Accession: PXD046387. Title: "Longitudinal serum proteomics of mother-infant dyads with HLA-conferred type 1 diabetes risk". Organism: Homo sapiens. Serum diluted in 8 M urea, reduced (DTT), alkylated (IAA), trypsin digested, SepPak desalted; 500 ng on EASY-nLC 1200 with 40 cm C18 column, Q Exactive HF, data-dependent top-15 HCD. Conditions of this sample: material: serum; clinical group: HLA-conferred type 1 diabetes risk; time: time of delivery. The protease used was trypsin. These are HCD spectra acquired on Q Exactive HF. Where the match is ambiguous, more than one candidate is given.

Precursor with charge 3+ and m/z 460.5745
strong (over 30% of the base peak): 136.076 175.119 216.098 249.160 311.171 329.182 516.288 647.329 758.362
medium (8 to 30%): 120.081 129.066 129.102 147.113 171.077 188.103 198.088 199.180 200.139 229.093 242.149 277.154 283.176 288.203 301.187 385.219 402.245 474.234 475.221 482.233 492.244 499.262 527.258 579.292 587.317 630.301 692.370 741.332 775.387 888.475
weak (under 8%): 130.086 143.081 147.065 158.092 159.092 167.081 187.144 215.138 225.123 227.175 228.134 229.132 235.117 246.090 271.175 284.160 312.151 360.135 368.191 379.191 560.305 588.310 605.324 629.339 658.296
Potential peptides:
- NTLYLQMNNLR (almost certain, 99%)
Modifications: none; Molecular formula: C59H98N18O18S; Precursor mass error: -0.8 ppm; Share of listed intensity explained: 76%; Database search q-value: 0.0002; From protein: Probable non-functional immunoglobulin heavy variable 3-38 (IGHV3-38, A0A0C4DH36); Location: 94-104; Observed mass: 1378.702 Da; Residues whose order the peaks leave open: N1-T2
Fragment assignments: {"516.288": "y4", "647.329": "y5", "136.076": "imm(Y)", "329.182": "b3", "216.098": "b2", "175.119": "y1", "249.160": "int(LY-CO)", "758.362": "y6-NH3", "311.171": "b3-H2O", "402.245": "y3", "492.244": "b4", "775.387": "y6", "277.154": "int(LY)", "188.103": "a2", "499.262": "y4-NH3", "288.203": "y2", "301.187": "a3", "198.088": "b2-H2O", "385.219": "y3-NH3", "475.221": "b4-NH3", "474.234": "b4-H2O", "630.301": "y5-NH3", "888.475": "y7", "200.139": "int(NL-CO)", "242.149": "int(LQ)", "229.093": "int(NN)", "587.317": "b5-H2O", "271.175": "y2-NH3", "187.144": "int(TL-CO)", "215.138": "int(TL)", "158.092": "y1-NH3", "246.090": "int(MN)", "228.134": "int(NL)", "605.324": "b5", "360.135": "int(MNN)"}